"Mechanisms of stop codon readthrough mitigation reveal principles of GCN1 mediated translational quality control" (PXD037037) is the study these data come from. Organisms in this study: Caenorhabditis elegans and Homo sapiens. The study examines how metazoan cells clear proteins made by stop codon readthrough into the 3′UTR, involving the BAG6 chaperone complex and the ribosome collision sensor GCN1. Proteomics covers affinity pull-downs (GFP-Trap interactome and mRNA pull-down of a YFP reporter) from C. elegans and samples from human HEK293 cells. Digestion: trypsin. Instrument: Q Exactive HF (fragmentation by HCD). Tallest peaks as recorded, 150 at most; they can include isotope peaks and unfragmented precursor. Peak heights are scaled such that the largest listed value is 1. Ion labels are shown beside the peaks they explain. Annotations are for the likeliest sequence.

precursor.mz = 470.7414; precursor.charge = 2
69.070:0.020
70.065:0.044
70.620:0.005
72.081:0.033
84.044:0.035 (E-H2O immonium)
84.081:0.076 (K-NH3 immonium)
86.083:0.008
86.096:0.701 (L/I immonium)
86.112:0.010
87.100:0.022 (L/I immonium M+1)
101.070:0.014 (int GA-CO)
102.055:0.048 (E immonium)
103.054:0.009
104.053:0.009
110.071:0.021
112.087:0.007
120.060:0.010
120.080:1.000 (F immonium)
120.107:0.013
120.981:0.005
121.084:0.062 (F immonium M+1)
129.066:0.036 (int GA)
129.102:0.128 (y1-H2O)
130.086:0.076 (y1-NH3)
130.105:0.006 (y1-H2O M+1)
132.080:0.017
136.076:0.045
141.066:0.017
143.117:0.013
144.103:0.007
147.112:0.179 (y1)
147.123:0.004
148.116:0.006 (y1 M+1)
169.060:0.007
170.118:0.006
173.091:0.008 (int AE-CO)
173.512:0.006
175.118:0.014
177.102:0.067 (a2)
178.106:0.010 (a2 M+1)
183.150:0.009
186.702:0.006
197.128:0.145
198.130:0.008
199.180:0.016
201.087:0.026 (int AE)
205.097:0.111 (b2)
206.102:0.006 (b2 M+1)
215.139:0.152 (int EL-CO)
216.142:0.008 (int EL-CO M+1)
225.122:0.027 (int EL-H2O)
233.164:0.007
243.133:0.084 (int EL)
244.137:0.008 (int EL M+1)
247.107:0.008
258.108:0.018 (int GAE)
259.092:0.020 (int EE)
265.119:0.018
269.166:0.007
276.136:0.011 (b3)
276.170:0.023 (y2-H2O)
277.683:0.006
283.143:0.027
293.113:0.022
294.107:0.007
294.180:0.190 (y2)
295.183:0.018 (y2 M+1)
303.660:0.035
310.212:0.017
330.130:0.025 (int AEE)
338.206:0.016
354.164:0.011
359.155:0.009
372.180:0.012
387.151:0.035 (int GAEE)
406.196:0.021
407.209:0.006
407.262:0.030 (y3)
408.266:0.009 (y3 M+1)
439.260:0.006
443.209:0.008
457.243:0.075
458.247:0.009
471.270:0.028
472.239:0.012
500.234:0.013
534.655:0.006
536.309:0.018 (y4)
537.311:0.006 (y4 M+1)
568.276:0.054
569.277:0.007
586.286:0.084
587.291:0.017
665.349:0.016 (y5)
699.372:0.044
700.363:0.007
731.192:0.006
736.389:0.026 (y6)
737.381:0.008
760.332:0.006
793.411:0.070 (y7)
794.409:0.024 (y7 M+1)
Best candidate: FGAEELFK
Confidence: confident
Modifications: none | Elemental formula: C45H65N9O13 | Monoisotopic mass: 939.4702 Da | Precursor error: -2.1 ppm | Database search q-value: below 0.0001 | From protein: Chromodomain-helicase-DNA-binding protein 1 (CHD1, O14646) | Position in protein: 971-978